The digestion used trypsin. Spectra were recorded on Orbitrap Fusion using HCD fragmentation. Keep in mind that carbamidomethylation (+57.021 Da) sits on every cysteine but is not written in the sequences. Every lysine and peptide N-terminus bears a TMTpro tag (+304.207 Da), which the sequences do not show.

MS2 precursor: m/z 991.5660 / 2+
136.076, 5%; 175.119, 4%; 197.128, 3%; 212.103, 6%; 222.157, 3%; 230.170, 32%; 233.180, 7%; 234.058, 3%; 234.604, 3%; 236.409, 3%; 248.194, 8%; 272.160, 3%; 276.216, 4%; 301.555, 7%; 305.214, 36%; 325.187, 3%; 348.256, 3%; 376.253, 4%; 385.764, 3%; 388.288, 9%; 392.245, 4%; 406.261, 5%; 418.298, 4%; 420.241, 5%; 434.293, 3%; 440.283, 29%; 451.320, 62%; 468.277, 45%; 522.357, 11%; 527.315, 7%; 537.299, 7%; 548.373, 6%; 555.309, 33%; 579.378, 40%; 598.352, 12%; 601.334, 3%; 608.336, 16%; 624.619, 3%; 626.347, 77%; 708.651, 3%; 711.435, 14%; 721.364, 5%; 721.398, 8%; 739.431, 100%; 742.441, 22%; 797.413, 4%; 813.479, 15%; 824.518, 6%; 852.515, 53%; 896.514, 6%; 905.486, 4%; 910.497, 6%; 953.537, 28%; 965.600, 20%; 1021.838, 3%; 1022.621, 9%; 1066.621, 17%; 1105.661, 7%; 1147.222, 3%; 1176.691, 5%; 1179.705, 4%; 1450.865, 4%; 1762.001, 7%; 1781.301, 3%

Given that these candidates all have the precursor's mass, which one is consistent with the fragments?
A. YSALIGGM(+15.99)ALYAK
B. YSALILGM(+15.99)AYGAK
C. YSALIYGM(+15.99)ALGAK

It's B: YSALILGM(+15.99)AYGAK. The b and y ions that match come to 8 for A, 12 for B and 8 for C.

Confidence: 99%
Peaks accounted for: y(1) = 451.320 | y(2) = 522.357 | y(3) = 579.378 | y(4) = 742.441 | y(5) = 813.479 | b(1) = 468.277 | b(2) = 555.309 | b(3) = 626.347 | b(4) = 739.431 | b(5) = 852.515 | b(6) = 965.600 | b(7) = 1022.621 | y(1)-NH3 = 434.293 | y(6)-CH4SO = 896.514 | y(7)-CH4SO = 953.537 | y(8)-CH4SO = 1066.621 | y(9)-CH4SO = 1179.705 | y(12)-CH4SO = 1450.865 | b(2)-H2O = 537.299 | b(3)-H2O = 608.336 | b(8)-CH4SO = 1105.661 | b(9)-CH4SO = 1176.691 | a(1) = 440.283 | a(2) = 527.315 | a(3) = 598.352 | a(4) = 711.435 | a(5) = 824.518 | internal SAL = 272.160 | imm(Y) = 136.076 | intact tag = 305.214